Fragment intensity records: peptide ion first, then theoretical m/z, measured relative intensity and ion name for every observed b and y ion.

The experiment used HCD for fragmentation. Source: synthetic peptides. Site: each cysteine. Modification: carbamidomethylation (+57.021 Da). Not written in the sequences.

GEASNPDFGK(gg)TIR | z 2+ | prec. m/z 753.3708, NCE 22
175.119	5	y1
187.071	7	b2
258.108	10	b3
288.203	2	y2
345.140	6	b4
389.251	9	y3
459.183	15	b5
524.283	19	y8++
581.304	12	y9++
624.820	14	y10++
660.339	17	y11++
671.263	4	b7
688.410	13	y5
724.860	2	y12++
818.332	3	b8
835.478	10	y6
950.505	6	y7
1047.558	100	y8
1117.491	5	b10
1161.601	13	y9
1248.633	5	y10
1319.670	2	y11
1331.623	3	b12

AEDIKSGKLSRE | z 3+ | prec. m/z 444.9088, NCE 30
201.087	25	b2
252.642	3	y4++
316.114	9	b3
316.690	2	y5++
388.717	7	y7++
391.194	14	y3
415.224	17	b8++
452.764	35	y8++
504.278	20	y4
509.306	36	y9++
566.820	100	y10++
631.341	39	y11++
689.394	10	y6
776.426	31	y7
904.521	7	y8

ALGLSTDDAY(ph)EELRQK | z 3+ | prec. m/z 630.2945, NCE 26
185.128	13	b2
242.150	9	b3
355.234	1	b4
431.272	2	y3
616.271	2	y9++
673.785	4	y10++
724.309	10	y11++
767.825	45	y12++
802.442	1	y6
824.367	9	y13++
852.877	100	y14++
909.419	2	y15++
1045.471	2	y7
1116.509	1	y8
1231.535	1	y9

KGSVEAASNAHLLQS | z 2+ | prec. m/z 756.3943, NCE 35
106.050	2	y1
186.124	4	b2
234.108	8	y2
273.156	3	b3
347.193	4	y3
372.224	5	b4
422.712	2	b9++
458.230	5	b10++
501.267	5	b5
526.760	100	b11++
572.304	4	b6
583.302	36	b12++
597.336	7	y5
639.844	12	b13++
643.341	6	b7
668.373	2	y6
703.873	9	b14++
730.373	4	b8
844.416	10	b9
869.448	3	y8
915.453	77	b10
940.485	2	y9
1011.522	3	y10
1052.512	14	b11
1140.564	3	y11
1165.596	6	b12
1278.680	2	b13

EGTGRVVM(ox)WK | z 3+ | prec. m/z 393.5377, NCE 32
147.113	42	y1
187.071	2	b2
290.152	2	y4++
333.192	44	y2
417.736	9	y6++
446.247	100	y7++
480.228	41	y3
496.771	21	y8++
525.282	28	y9++
579.296	17	y4
678.364	5	y5
699.378	4	b7
846.414	2	b8

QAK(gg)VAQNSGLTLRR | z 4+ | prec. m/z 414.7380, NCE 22
175.119	2	y1
200.103	6	b2
273.180	1	y4++
306.182	7	y8+++
306.677	2	b5++
348.868	5	y9+++
358.232	13	y6++
372.548	6	y10+++
401.748	40	y7++
405.570	1	y11+++
442.241	1	b3
458.770	100	y8++
486.283	7	y12+++
509.962	3	y13+++
522.799	51	y9++
541.309	7	b4
558.318	24	y10++
607.852	4	y11++
612.346	4	b5

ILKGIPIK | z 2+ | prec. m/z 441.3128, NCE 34
147.113	41	y1
227.175	11	b2
260.197	7	y2
311.718	3	b6++
328.229	19	y6++
355.270	1	b3
357.250	100	y3
384.771	18	y7++
412.292	10	b4
470.334	5	y4
525.376	15	b5
527.355	48	y5
622.429	9	b6
655.450	86	y6
735.513	3	b7
768.534	28	y7

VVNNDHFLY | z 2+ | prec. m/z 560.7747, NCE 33
182.081	59	y1
199.144	77	b2
295.165	12	y2
313.187	5	b3
340.162	7	b6++
413.696	10	b7++
442.234	2	y3
461.706	1	y7++
511.241	2	y8++
579.293	24	y4
679.316	32	b6
694.320	8	y5
808.362	17	y6
826.384	29	b7
922.405	100	y7
939.468	11	b8
1021.474	29	y8

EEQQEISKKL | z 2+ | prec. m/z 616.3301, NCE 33
132.102	10	y1
259.092	28	b2
260.197	100	y2
387.151	18	b3
388.292	33	y3
423.258	4	y7++
475.324	88	y4
487.287	21	y8++
515.210	10	b4
550.783	32	b9++
551.809	14	y9++
588.408	46	y5
644.252	23	b5
717.451	54	y6
757.336	7	b6
845.509	46	y7
972.463	3	b8
973.568	32	y8
1100.558	4	b9
1102.610	2	y9

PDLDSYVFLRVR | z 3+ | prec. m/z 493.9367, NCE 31
175.119	6	y1
213.087	20	b2
274.187	1	y2
326.171	2	b3
395.258	2	y6++
441.198	2	b4
476.790	3	y7++
520.306	46	y8++
543.373	1	y4
577.819	29	y9++
634.362	60	y10++
690.441	3	y5
691.875	100	y11++
789.509	2	y6